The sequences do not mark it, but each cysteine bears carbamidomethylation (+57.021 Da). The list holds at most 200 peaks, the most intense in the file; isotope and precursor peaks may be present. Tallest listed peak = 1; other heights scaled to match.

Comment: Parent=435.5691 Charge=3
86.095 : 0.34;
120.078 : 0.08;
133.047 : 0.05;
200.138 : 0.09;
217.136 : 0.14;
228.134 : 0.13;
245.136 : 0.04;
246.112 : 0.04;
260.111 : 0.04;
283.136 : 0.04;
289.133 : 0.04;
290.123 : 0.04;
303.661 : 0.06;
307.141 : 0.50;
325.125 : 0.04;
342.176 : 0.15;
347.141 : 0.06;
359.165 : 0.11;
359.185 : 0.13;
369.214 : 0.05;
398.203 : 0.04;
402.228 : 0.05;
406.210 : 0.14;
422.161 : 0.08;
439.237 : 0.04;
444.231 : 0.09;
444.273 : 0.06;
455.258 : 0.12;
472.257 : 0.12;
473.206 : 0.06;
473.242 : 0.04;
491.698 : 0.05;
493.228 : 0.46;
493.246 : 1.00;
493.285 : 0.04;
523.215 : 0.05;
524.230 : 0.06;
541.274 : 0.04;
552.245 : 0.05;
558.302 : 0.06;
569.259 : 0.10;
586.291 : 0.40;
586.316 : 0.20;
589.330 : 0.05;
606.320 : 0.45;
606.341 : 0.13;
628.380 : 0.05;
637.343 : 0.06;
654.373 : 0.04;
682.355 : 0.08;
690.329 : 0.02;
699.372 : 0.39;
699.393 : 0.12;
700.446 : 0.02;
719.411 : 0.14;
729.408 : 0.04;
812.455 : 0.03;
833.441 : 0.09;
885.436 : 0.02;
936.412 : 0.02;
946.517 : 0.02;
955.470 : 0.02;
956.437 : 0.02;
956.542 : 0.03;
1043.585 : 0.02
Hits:
- MININILSVCK (0.99)
Mods: only the fixed ones
Formula: C56H101N15O16S2
Calculated monoisotopic mass: 1303.6992 Da
Mass error: -10.5 ppm
Cleavages seen: 8 of 10
Organism: Homo sapiens
Neutral mass: 1303.685 Da
Residues the ladder does not order: M1-I2, C10-K11
Interpreted peaks: immonium L/I (86.095); int. IN-CO (200.138); a(2) (217.136); int. IN (228.134); b(2) (245.136); y(2)-H2O (289.133); y(5)++ (303.661); y(2) (307.141); int. NIN (342.176); y(3) (406.210); int. ININ (455.258); b(4) (472.257); y(4) (493.246); a(5) (558.302); b(5) (586.291); y(5) (606.320); b(6)-NH3 (682.355); b(6) (699.393); y(6) (719.411); b(7) (812.455); y(7) (833.441); y(8) (946.517)

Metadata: Organism of origin: Homo sapiens. Enzyme: trypsin. Instrument = TripleTOF 5600.